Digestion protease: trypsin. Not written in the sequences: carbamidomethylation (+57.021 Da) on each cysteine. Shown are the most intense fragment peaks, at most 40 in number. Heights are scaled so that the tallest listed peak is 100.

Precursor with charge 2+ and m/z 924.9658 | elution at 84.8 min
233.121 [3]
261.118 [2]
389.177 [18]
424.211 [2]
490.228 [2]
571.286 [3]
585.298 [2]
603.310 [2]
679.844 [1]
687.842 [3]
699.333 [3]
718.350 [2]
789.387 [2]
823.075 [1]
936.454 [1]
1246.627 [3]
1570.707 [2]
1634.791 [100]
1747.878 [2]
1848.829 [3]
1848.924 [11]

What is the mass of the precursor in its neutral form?
The neutral mass is 1847.917 Da, from (m/z − 1.00728) × 2.

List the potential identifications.
TIPYQPNVFAFFYNK
Confidence: 99%
Also possible: none in contention

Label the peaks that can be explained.
| m/z | ion |
|---|---|
| 389.177 | int PYQ |
| 424.211 | y3 |
| 571.286 | y4 |
| 585.298 | b5-H2O |
| 603.310 | b5 |
| 687.842 | y11++ |
| 718.350 | y5 |
| 789.387 | y6 |
| 936.454 | y7 |
| 1246.627 | y10 |
| 1634.791 | y13 |
| 1747.878 | y14 |
| 1848.924 | prec |

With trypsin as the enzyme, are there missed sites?
No site was missed.

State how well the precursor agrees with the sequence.
The calculated m/z is 924.9696, so the error is -4.1 ppm.

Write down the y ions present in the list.
y3, y4, y5, y6, y7, y10, y11, y13 and y14.

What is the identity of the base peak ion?
Identity of m/z 1634.791: y13 - the last 13 residues (PYQPNVFAFFYNK), charge 1+.